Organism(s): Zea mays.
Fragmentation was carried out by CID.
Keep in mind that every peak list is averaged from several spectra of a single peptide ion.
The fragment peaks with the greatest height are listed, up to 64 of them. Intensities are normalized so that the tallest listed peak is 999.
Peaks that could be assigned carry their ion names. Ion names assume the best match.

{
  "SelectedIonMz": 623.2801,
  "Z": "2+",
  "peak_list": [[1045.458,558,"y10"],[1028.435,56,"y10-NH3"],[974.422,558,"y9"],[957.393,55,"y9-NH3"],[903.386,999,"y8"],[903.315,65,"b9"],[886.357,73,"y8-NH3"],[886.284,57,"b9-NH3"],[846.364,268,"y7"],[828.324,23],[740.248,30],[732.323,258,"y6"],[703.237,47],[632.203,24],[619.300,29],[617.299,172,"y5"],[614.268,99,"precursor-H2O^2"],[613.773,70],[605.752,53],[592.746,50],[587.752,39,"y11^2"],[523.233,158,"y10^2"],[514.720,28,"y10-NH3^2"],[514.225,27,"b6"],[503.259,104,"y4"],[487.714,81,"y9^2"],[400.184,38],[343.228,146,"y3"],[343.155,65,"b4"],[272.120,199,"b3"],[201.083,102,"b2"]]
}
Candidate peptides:
#1 AEAAGNDNC[Carbamidomethyl]PVK: 0.99
Calculated mass: 1244.5456 Da | Order taken from the database: P10-K12